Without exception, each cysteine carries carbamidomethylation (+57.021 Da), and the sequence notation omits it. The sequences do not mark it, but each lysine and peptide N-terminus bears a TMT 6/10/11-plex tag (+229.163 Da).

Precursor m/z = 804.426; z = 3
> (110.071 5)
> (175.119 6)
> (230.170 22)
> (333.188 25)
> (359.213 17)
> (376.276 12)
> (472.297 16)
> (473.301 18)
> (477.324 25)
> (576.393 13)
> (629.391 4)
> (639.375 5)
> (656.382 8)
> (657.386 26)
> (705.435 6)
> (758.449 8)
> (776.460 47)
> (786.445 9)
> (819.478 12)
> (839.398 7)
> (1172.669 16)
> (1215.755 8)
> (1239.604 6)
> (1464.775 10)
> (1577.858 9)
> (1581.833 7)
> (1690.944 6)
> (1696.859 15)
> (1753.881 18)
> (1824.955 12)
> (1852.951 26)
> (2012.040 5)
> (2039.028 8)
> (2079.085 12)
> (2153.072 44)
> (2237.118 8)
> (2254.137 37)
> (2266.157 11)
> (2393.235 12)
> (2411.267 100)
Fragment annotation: y1 = 175.119 | whole tag = 230.170 | y3 = 333.188 | b6 = 1172.669 | y10 = 1239.604 | b8 = 1464.775 | b9 = 1577.858 | b10 = 1690.944 | b13 = 2079.085 | prec = 2411.267
Peptide matches:
1) NLNEKDYELLCLDGTR (probable, 90%)
Formula: C98[13C]8H173N25[15N]2O34S | Calculated monoisotopic mass: 2410.2568 Da | From protein: Serotransferrin (TF, P02787) | Protein positions: 572-587 | Protein's organism: Homo sapiens | Precursor neutral mass: 2410.256 Da | Order not shown by the fragments: N1-D6, Y7-E8, C11-D13, G14-T15

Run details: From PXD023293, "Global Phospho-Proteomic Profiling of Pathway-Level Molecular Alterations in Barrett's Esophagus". The sample originates from Homo sapiens. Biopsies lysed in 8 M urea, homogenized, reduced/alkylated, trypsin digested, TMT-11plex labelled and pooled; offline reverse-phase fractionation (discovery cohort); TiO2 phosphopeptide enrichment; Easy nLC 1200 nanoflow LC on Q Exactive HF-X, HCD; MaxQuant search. The sample: material: esophageal biopsy; multiplexed: Barrett's esophagus, paired adjacent normal and non-Barrett's control biopsies. Cleavage enzyme: trypsin. Run on Q Exactive HF-X. Where isotope peaks gave a fragment's charge, it was converted to its singly charged m/z.